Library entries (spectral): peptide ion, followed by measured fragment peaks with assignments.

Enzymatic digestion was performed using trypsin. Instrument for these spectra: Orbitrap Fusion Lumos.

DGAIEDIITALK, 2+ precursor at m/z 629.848
129.102,4 "y1-H2O"
130.086,3 "y1-NH3"
145.061,9 "a2"
147.113,8 "y1"
156.029,3
157.133,9 "int AI-CO"
173.055,60 "b2"
173.091,2 "int TA"
178.190,3
185.128,3 "int AI"
197.128,2 "int IT-H2O"
199.071,10
215.139,7 "int IT"
216.097,10 "a3"
226.081,1 "b3-H2O"
227.175,2 "int II"
229.117,3 "int DI"
243.133,6 "int IE"
244.092,85 "b3"
260.196,10 "y2"
268.165,3 "int ITA-H2O"
286.176,3 "int ITA"
311.168,2
312.153,1
328.113,1
329.180,5 "a4"
331.233,12 "y3"
342.201,2 "int DII"
355.123,1
357.176,6 "b4"
358.160,15 "int IED"
373.133,2
383.193,2
399.258,3 "int IITA"
425.239,5
429.200,2 "int AIED"
432.280,29 "y4"
441.197,2
443.249,4 "y8-NH3++"
471.246,4 "int IEDI"
496.275,8
512.235,7
514.283,2
530.244,3
536.270,2
542.284,1
545.364,18 "y5"
554.282,5
572.292,2
583.235,2 "b6-H2O"
601.246,2 "b6"
607.306,2
625.317,11
627.378,2
643.330,9
658.448,14 "y6"
667.363,1
738.403,2
756.415,5
773.475,41 "y7"
884.504,11 "y8-H2O"
902.517,100 "y8"
1015.601,33 "y9"
1086.636,2 "y10"
Confidence in the match: 99%

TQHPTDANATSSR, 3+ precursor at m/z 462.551
110.071,31 "immonium H"
119.081,8
129.102,4
141.065,4
145.097,4
158.092,12 "y1-NH3"
171.112,4 "int PT-CO"
175.119,18 "y1"
186.087,6 "int AN"
195.076,4
199.107,4 "int PT"
212.102,5 "b2-H2O"
225.618,4 "y4++"
230.113,6 "b2"
235.118,13 "int HP"
242.113,6
245.124,7 "y2-NH3"
249.097,6
262.150,16 "y2"
274.132,4 "b5-H2O++"
301.131,4
314.135,8 "int PTD"
331.172,5 "y3-H2O"
331.648,5 "b6-H2O++"
332.156,7 "y3-NH3"
349.183,100 "y3"
367.171,53 "b3"
376.171,4 "b7++"
385.171,4 "int PTDA"
406.203,4
432.217,5 "y4-H2O"
450.229,83 "y4"
451.182,4
451.244,14
499.212,8 "int PTDAN"
503.256,12 "y5-H2O"
521.268,55 "y5"
531.249,6
570.253,5 "y11-NH3++"
600.268,6
617.297,4 "y6-H2O"
618.281,17 "y6-NH3"
635.310,16 "y6"
636.279,9
646.274,5
662.284,9 "b6-H2O"
671.317,3
680.297,42 "b6"
689.314,9 "y7-NH3"
706.323,4
723.340,6 "a7"
723.345,8
733.324,10 "b7-H2O"
751.334,38 "b7"
786.337,4
804.348,7 "y8-NH3"
821.372,4 "y8"
848.359,7 "b8-NH3"
865.376,31 "b8"
887.386,4
891.394,9
905.401,4 "y9-NH3"
936.414,5 "b9"
1001.455,6 "y10-H2O"
Confidence in the match: 99%

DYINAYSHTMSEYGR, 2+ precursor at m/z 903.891
110.071,14 "immonium H"
136.076,22 "immonium Y"
158.092,8 "y1-NH3"
175.119,18 "y1"
186.087,11 "int NA"
216.098,29
225.098,11 "int SH"
228.134,15 "int IN"
232.139,7 "y2"
249.159,4
251.102,99 "a2"
268.165,4
279.097,71 "b2"
284.160,4
299.171,8 "int INA"
301.113,5
305.112,4
315.166,11
349.147,5 "int NAY"
374.171,4 "b3-H2O"
378.176,5 "y3-NH3"
391.201,5
392.181,19 "b3"
395.203,29 "y3"
415.255,5
464.175,7
489.199,4 "b4-NH3"
506.225,12 "b4"
524.249,5 "y4"
532.244,5
533.286,12
560.241,8
577.262,20 "b5"
588.314,16
605.337,5
611.277,21 "y5"
742.318,34 "y6"
775.442,13
825.353,7 "y7-H2O"
843.364,63 "y7"
886.483,17
891.457,4
892.452,9
962.401,10
962.409,11 "y8-H2O"
980.423,59 "y8"
982.415,5
1017.517,7
1049.445,26 "y9-H2O"
1067.456,100 "y9"
1088.559,7
1093.525,6
1212.505,11 "y10-H2O"
1230.519,77 "y10"
1240.505,8
1283.548,15
1301.558,52 "y11"
1319.616,34
1398.580,14 "y12-NH3"
1398.591,7
1415.599,72 "y12"
1426.581,5
1427.558,5
1528.678,11 "y13"
Confidence in the match: 99%